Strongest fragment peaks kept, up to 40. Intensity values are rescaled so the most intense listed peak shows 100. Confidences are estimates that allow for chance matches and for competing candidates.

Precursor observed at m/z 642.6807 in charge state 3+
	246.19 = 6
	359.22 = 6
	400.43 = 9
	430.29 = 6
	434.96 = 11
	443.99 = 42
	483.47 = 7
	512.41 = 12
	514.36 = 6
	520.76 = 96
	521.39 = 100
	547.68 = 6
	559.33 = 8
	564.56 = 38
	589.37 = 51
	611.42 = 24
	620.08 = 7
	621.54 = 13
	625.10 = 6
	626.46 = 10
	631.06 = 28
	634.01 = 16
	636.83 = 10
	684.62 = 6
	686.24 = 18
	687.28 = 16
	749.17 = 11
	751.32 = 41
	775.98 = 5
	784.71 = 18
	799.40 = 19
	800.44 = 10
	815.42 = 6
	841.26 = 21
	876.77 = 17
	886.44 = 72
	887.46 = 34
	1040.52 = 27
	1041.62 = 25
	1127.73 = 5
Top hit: (tmt)-GQVGDLSPQQQEALAR (0.99)
Modifications: a TMT 6/10/11-plex tag on the N-terminus; Monoisotopic mass: 1925.0169 Da; Precursor error: +1.7 ppm; Intensity explained: 60%; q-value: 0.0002; Protein's organism: Mus musculus; Precursor neutral mass: 1925.020 Da
Labelled peaks:
520.76,y9²⁺
886.44,b7
443.99,b7²⁺
564.56,y10²⁺
887.46,b7 M+1
1040.52,y9
611.42,b10-H2O²⁺
841.26,b14²⁺
799.40,b6
784.71,b13²⁺
686.24,b5
876.77,b15²⁺
749.17,b12²⁺
636.83,p-H2O³⁺
800.44,b6 M+1
400.43,b6²⁺
559.33,y5
483.47,b8-H2O²⁺
684.62,b11²⁺
246.19,y2
430.29,y4
514.36,b3
359.22,y3
815.42,y7
1127.73,y10

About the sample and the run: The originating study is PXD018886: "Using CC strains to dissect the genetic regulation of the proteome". Sample from Mus musculus. Conditions of this sample: material: liver; strain: Collaborative Cross inbred strains (mixed); mixed: 10 Collaborative Cross mice of both sexes plus pooled reference channel. The protein sample was treated with trypsin for digestion. The instrument was Orbitrap Fusion Lumos, and the fragmentation method was CID. Expect fragment mass errors of up to 0.5 m/z.